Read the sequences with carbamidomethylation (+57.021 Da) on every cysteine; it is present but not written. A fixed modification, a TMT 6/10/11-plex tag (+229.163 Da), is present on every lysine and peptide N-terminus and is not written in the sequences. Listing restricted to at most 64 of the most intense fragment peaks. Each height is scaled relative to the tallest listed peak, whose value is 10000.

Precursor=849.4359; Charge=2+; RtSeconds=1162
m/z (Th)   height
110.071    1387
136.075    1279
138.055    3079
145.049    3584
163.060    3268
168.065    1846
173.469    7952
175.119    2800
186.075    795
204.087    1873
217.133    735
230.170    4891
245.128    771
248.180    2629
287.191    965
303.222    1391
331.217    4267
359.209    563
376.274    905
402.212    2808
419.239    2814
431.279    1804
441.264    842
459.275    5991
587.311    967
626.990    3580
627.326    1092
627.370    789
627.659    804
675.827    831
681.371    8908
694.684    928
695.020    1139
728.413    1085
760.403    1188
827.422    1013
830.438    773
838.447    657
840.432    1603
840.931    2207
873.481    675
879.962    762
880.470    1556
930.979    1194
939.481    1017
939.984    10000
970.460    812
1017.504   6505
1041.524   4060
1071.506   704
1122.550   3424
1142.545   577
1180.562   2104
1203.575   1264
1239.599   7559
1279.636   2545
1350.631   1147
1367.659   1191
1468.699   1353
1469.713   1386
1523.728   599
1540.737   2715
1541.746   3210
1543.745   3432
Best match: TQPATSSDYVPFR
Confidence in the match: 99%
Also possible: none
Formula: C73[13C]4H117N18[15N]O24 | Bond coverage: 9 of 12 | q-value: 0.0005 | Protein: Uncharacterized protein (CTHT_0000870, G0RYX0)
Ions assigned: 136.075 imm Y, 175.119 y1, 217.133 int(PF-CO), 230.170 intact tag, 245.128 int(PF), 303.222 a1, 331.217 b1, 402.212 y3-NH3, 419.239 y3, 431.279 a2, 441.264 b2-H2O, 459.275 b2, 627.370 b4, 681.371 y5, 728.413 b5, 840.432 precursor-H2O^2, 840.931 precursor-NH3^2, 970.460 y8, 1017.504 b8, 1071.506 y9, 1142.545 y10, 1180.562 b9, 1239.599 y11, 1279.636 b10, 1350.631 y12-NH3, 1367.659 y12

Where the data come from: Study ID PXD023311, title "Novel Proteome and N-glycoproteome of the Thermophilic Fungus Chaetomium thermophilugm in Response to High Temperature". The origin of the sample is Thermochaetoides thermophila. The sample: strain: CGMCC 3.17990; material: mycelium; medium: CCM medium; time: 3 days growth; temperature: 30, 50 and 55 °C mixed in one TMT set; fraction: 5. Protein digestion was performed with trypsin. Mass spectrometer Q Exactive Plus, fragmentation HCD.